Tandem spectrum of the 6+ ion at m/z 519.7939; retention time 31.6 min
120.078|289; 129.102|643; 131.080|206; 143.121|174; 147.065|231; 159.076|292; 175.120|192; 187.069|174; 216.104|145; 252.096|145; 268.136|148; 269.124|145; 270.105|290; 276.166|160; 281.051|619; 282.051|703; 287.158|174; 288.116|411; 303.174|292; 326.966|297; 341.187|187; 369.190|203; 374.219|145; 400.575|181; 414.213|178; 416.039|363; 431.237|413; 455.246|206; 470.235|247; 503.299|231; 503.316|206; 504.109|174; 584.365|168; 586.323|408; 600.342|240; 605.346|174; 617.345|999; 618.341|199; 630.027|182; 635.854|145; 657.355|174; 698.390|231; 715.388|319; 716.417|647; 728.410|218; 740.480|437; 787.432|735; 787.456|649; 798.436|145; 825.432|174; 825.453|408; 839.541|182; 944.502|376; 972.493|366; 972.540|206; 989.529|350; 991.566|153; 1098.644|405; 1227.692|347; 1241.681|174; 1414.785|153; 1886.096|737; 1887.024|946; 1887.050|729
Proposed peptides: {"TGETVKVKPTSVPAFRPGAQFKAVVSGAQR": "strong"}
Explained intensity: 36%
Cleavages seen: 13 of 29
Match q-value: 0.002
Source protein: DNA-binding protein HupB (hupB, P9WMK7)
Protein positions: 67-96
Observed mass: 3112.720 Da
Order taken from the database: T1-G2, T4-V7, K8-V12, P13-A14, F15-G18, A19-K22, V25-S26
Marked peaks: 175.12 is y1; 303.17 is y2; 374.22 is y3; 431.24 is y4; 617.35 is y6; 716.42 is y7; 787.43 is y8; 1887.02 is y18; 159.08 is b2; 288.12 is b3; 715.39 is b7; 1227.69 is b12; 698.39 is b14++; 618.34 is b18+++; 414.21 is y4-NH3; 270.11 is b3-H2O; 605.35 is b12-H2O++; 131.08 is a2; 120.08 is imm F

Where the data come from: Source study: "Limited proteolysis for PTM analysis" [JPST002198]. The proteins underwent trypsin digestion. Acquisition was done on TripleTOF 5600.